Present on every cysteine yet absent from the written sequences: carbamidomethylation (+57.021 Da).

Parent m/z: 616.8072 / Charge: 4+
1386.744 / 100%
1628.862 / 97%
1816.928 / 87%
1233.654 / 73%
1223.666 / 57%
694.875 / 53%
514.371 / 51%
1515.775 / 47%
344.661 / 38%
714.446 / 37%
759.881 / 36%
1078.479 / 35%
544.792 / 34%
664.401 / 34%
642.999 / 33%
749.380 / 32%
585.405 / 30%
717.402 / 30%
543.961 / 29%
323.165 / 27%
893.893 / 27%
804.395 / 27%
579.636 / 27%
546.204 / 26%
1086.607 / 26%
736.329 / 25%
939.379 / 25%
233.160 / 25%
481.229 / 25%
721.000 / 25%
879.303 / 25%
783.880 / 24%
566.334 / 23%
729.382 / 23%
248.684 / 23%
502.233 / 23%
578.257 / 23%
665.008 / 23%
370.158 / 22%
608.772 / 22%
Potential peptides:
#1 EKDFQGMLEYHKEDEALLIR | fairly high, 90%
PTMs: none | Theoretical neutral mass: 2463.2104 Da | Cleavages seen: 9 of 19 | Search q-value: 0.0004 | From protein: Unconventional myosin-Vb (Myo5b, P21271) | Location: 1433-1452 | Species: Mus musculus | Precursor neutral mass: 2463.200 Da | Residues whose order the peaks leave open: E1-Q5, G6-M7, K12-D14, L17-R20
Peak identities: 502.233: b4-H2O, 514.371: y4, 585.405: y5, 714.446: y6, 749.380: y12-H2O++, 1078.479: b9, 1086.607: y9, 1223.666: y10, 1386.744: y11, 1515.775: y12, 1628.862: y13, 1816.928: y15

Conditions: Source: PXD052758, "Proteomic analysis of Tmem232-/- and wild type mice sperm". In terms of species, the sample is from Mus musculus. Experimental condition: material: sperm from caudal epididymis; time: 8 weeks old; multiplexed genotypes: Tmem232 knockout and wild type. For digestion, trypsin was used. Which instrument? timsTOF Pro. Peaks come from MaxQuant's processed lists, in which most multiply charged fragments are given as 1+.